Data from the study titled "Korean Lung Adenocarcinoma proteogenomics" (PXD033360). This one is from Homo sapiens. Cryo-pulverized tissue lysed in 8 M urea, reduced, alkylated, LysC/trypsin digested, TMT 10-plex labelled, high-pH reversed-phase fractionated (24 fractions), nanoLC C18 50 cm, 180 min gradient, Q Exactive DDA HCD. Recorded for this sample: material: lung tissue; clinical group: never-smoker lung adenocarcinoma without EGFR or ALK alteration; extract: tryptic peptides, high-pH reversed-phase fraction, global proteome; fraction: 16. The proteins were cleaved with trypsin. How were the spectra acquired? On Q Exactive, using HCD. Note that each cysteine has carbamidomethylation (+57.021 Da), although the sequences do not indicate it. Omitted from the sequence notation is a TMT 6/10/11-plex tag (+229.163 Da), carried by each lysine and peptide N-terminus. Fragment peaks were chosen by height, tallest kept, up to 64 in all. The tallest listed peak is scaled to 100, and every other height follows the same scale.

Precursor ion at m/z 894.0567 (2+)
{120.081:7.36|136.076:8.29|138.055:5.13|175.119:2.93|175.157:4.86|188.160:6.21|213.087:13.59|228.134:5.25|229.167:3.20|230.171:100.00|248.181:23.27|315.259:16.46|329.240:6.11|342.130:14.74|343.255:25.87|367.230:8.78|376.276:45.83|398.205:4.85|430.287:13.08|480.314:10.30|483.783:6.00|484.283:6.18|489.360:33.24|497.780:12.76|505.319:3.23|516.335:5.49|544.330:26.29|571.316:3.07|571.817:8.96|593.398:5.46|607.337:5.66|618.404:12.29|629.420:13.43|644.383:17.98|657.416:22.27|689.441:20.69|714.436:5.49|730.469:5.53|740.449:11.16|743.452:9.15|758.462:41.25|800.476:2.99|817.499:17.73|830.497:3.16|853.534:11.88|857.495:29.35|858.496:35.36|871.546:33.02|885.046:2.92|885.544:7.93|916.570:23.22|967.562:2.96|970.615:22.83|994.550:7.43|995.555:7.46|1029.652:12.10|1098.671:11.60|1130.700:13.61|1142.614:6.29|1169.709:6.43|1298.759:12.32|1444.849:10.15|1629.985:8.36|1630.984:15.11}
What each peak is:
ion	m/z
y1 +K	376.28
y2 +I	489.36
y3 +E	618.40
y4 +A	689.44
y5 +Q	817.50
y6 +V	916.57
y7 +I	1029.65
y8 +T	1130.70
y11 +SNL	1444.85
b1 +I	343.26
b2 +S	430.29
b3 +N	544.33
b4 +L	657.42
b5 +T	758.46
b6 +I	871.55
b7 +V	970.62
b8 +Q	1098.67
b9 +A	1169.71
b10 +E	1298.76
y5-17	800.48
b5-18	740.45
b6-18	853.53
a1	315.26
a3	516.34
a4	629.42
a5	730.47
precursor-18^2	885.05
precursor-17^2	885.54
internal NL	228.13
whole tag	230.17
Peptide candidates:
1. ISNLTIVQAEIK: 99%
Modifications: only the fixed ones; Chemical formula: C75[13C]8H145N17[15N]2O23; Calculated mass: 1786.0970 Da; Backbone bonds with an ion: 11 of 11; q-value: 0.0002; Protein match: Inhibitor of nuclear factor kappa-B kinase-interacting protein (IKBIP, Q70UQ0); Measured neutral mass: 1786.099 Da